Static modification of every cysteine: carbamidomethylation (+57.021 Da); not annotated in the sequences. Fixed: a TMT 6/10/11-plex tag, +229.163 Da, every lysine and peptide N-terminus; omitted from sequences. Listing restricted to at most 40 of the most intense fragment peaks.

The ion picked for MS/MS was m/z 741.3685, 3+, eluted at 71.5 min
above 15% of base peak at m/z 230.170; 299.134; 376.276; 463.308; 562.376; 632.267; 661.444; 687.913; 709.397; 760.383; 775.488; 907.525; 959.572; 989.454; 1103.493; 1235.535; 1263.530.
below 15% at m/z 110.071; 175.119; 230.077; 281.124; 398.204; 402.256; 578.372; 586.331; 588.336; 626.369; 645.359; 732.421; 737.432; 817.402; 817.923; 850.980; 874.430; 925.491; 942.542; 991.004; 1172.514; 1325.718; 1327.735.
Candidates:
#1 ATWGDGGDNCPSNVVSK (99%)
Modifications: only the fixed ones; Precursor mass error: -0.1 ppm; Share of listed intensity explained: 67%; Cleavages seen: 14 of 16; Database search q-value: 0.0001; Protein match: Synaptosomal-associated protein (SNAP23, A0ABI7XRW0); Organism: Felis catus; Measured neutral mass: 2221.084 Da
What each peak is: 562.376 y3 | 463.308 y2 | 230.170 tag ion | 760.383 b5 | 376.276 y1 | 989.454 b8 | 959.572 y7 | 661.444 y4 | 1103.493 b9 | 1263.530 b10 | 299.134 internal PSN | 1235.535 a10 | 775.488 y5 | 230.077 internal DN | 398.204 internal PSNV | 402.256 b2 | 588.336 b3 | 645.359 b4 | 817.402 b6 | 281.124 internal PSN-18 | 942.542 y7-17 | 874.430 b7

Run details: Origin (species): Felis catus. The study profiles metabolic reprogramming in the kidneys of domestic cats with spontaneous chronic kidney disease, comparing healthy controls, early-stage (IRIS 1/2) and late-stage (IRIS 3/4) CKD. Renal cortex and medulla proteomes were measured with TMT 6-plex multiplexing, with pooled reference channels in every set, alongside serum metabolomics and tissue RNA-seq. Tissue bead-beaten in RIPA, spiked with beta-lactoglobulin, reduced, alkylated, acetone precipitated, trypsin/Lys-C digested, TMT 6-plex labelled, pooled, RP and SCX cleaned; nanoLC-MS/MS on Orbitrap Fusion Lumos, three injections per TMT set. Sample conditions: material: kidney medulla. Digestion enzyme: trypsin. Which instrument? Orbitrap Fusion Lumos.